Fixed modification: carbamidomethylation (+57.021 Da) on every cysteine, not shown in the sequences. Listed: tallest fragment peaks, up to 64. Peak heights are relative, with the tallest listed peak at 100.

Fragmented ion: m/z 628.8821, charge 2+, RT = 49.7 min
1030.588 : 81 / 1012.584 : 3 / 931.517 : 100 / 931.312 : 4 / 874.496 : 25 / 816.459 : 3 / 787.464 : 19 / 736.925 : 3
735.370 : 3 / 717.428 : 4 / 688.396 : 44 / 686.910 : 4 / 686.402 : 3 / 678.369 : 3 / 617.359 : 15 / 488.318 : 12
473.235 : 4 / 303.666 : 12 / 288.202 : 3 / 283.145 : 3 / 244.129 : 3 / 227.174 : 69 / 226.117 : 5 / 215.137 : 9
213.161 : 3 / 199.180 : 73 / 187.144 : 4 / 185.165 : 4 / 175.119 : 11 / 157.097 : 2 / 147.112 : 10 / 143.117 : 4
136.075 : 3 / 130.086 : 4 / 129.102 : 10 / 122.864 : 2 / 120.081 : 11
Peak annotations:
internal VG-CO	129.102
internal VG	157.097
y1	175.119
internal LV-CO	185.165
a2	199.180
internal LV	213.161
internal VGS-H2O	226.117
b2	227.174
internal VGS	244.129
y2	288.202
y4	488.318
y5	617.359
y6	688.396
y7	787.464
y8	874.496
y9	931.517
y10	1030.588
Sequence: LLVGSVAESLLR
Match probability: 0.99
Could also be: n/a
Monoisotopic mass: 1255.7500 Da; Precursor mass error: -0.3 ppm; Backbone bonds with an ion: 9 of 11; Measured neutral mass: 1255.750 Da; Order not fixed by the main ion series: S9-L10

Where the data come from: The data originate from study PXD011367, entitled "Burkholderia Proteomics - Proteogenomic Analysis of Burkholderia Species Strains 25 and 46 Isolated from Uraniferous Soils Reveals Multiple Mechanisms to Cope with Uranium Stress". Organism of origin: Burkholderia sp. H5.7(2011). Sample details: strain: SRS-46; genome: SAMN08567954; material: cells; treatment: untreated (no uranium); dose: 0 µM uranium; time: 1 day; medium: 4 M medium with 0.04% yeast extract. Proteins were cut into peptides with trypsin. Acquisition instrument: Q Exactive.